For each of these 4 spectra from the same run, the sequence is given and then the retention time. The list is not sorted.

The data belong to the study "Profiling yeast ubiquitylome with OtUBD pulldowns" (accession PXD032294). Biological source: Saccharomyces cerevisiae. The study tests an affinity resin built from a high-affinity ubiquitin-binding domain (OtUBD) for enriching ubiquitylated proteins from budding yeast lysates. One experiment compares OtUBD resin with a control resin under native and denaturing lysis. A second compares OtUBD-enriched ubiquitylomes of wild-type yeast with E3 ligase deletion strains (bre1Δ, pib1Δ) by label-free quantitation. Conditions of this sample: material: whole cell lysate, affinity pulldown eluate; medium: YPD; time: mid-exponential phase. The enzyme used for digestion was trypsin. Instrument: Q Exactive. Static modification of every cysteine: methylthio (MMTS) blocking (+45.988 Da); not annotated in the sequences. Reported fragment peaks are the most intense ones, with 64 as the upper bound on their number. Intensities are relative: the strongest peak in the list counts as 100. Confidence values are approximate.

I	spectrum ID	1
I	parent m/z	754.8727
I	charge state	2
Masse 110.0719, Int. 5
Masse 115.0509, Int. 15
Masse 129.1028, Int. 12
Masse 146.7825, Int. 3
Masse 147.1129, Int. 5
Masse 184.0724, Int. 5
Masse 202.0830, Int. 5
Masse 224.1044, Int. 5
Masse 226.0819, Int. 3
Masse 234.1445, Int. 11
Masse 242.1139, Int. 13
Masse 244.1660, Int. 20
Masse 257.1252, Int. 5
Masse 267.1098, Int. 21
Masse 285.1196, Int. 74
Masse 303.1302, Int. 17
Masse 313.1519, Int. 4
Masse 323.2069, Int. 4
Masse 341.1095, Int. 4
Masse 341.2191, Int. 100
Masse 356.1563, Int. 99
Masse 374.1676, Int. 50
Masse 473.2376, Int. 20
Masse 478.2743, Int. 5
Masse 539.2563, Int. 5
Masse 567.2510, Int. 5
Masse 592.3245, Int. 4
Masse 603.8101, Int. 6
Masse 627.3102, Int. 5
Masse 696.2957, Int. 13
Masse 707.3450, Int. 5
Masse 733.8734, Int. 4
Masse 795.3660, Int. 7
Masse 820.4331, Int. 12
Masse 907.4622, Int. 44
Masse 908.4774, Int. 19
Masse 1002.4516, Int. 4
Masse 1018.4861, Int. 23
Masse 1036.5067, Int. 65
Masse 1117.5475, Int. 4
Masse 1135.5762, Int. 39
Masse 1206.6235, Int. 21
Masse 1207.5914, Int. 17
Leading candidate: (carb)-ASTAVESLDNHPPK
Probability correct: 90%
Also possible: none close
Fragment annotation:
y1	147.1129
y2	244.1660
y3	341.2191
y4	478.2743
y5	592.3245
y6	707.3450
y7	820.4331
y8	907.4622
y9	1036.5067
y10	1135.5762
y11	1206.6235
y11(2+)	603.8101
b1	115.0509
b2	202.0830
b3	303.1302
b4	374.1676
b5	473.2376
y1-18	129.1028
y3-18	323.2069
b2-18	184.0724
b3-18	285.1196
b4-18	356.1563
imm. H	110.0719
Retention time: 74.6 min

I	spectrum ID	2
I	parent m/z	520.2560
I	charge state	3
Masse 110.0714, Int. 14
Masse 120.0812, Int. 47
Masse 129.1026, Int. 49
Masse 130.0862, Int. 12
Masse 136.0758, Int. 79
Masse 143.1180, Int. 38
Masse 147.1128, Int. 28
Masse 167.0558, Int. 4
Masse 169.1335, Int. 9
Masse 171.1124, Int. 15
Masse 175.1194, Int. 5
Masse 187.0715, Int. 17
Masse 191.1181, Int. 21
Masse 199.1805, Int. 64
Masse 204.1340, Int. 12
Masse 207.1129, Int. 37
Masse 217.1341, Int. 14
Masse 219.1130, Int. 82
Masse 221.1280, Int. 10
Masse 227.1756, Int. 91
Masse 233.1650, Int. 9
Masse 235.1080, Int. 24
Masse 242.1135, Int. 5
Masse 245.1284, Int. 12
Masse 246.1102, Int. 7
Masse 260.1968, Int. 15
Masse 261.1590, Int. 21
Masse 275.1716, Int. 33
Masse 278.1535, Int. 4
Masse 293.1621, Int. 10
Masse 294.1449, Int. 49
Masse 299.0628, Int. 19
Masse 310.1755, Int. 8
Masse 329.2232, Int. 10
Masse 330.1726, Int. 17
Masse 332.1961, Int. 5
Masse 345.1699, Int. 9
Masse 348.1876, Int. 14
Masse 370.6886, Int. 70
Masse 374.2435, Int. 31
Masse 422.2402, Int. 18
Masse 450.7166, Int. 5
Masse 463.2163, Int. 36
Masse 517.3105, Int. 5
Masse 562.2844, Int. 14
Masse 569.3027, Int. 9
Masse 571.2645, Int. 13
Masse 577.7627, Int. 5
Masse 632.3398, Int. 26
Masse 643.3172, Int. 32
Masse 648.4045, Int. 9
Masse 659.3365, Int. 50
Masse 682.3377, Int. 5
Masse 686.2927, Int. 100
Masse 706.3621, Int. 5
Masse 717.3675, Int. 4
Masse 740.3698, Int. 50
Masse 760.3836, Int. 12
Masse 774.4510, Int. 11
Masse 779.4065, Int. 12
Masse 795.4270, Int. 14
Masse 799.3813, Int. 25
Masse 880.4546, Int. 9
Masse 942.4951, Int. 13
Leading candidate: RMGPEDITPVN(deam)SNK
Probability correct: 98%
Also possible: none close
Fragment annotation:
y1	147.1128
y2	261.1590
y3	348.1876
y4	463.2163
y5	562.2844
y6	659.3365
y6(2+)	330.1726
y7	760.3836
b3	345.1699
b5	571.2645
b6	686.2927
b7	799.3813
b8(2+)	450.7166
y1-18	129.1026
y1-17	130.0862
Retention time: 60.8 min

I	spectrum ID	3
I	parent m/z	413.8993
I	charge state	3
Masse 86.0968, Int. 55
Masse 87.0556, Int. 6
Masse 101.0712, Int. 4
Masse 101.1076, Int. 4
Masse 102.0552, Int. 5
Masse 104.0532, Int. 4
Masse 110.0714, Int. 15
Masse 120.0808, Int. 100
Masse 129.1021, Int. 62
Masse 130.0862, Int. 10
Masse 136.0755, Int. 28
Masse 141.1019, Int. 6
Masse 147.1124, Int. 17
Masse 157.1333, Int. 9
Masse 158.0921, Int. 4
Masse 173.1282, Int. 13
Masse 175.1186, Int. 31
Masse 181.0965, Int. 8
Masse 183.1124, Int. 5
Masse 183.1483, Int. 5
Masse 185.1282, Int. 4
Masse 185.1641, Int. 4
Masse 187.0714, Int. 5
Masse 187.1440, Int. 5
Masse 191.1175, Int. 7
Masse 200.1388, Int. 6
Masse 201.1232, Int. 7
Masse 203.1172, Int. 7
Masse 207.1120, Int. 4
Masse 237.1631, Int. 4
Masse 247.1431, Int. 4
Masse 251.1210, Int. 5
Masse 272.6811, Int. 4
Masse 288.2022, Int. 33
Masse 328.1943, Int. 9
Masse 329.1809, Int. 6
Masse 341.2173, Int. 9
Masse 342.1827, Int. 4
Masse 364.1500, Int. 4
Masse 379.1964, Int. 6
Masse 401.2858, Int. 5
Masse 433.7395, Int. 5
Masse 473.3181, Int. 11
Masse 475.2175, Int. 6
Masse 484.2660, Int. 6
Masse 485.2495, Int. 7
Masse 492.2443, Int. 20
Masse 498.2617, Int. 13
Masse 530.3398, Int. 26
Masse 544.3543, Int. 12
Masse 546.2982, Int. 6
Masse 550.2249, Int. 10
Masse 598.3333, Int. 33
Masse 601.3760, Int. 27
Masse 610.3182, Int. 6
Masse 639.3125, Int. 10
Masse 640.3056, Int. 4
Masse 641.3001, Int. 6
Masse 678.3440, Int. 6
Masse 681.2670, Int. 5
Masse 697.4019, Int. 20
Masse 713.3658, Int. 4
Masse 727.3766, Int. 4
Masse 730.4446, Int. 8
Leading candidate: KAEYFAK(gg)LR
Probability correct: 90%
Also possible: none close
Fragment annotation:
y1	175.1186
y2	288.2022
y3	530.3398
y4	601.3760
b2	200.1388
b3	329.1809
b4	492.2443
b5	639.3125
y1-17	158.0921
b2-17	183.1124
b4-17	475.2175
a1	101.1076
internal AEY	364.1500
imm. L/I	86.0968
imm. E	102.0552
imm. F	120.0808
imm. Y	136.0755
Retention time: 52.9 min

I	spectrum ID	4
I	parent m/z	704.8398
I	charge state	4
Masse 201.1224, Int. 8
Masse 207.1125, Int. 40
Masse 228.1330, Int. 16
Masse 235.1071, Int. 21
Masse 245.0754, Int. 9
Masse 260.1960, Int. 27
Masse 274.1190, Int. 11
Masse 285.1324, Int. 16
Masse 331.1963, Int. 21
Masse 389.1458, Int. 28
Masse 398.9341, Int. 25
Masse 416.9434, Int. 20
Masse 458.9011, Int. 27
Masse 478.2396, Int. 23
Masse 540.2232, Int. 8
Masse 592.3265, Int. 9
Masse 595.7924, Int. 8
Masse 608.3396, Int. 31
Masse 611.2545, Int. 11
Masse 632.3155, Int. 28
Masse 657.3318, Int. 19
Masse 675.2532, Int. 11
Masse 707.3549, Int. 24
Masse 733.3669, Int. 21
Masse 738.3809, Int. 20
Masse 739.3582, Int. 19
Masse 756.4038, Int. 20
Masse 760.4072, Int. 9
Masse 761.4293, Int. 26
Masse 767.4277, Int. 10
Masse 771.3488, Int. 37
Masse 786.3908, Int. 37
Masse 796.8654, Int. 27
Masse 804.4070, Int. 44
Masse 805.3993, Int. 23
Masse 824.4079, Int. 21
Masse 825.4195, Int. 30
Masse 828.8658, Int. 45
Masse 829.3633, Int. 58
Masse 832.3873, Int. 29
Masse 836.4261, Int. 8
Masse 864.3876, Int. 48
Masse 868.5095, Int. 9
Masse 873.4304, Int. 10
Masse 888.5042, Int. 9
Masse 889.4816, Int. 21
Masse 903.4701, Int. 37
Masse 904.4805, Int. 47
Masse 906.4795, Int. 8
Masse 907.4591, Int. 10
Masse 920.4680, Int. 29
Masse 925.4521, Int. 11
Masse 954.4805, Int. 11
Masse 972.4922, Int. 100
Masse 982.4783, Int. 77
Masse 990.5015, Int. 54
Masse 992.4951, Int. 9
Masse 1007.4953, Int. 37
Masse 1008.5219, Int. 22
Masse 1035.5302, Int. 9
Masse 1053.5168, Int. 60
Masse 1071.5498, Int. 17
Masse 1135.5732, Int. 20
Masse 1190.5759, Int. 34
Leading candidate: FSLFHTAVSVAN(deam)GFM(ox)HAGTTDNSFIK
Probability correct: 98%
Also possible: none close
Fragment annotation:
y2	260.1960
y5	608.3396
y7	824.4079
y8	925.4521
y9	982.4783
y10	1053.5168
y11	1190.5759
y11(2+)	595.7924
y14(2+)	771.3488
y15(2+)	828.8658
y16(2+)	864.3876
b2	235.1071
b5	632.3155
b6	733.3669
b7	804.4070
b8	903.4701
b9	990.5015
y8-18	907.4591
y14-64(2+)	739.3582
y15-64(2+)	796.8654
y16-64(2+)	832.3873
b7-18	786.3908
b9-18	972.4922
b10-18	1071.5498
a2	207.1125
internal SL	201.1224
internal FH	285.1324
y15(2+) 13C	829.3633
Retention time: 137.6 min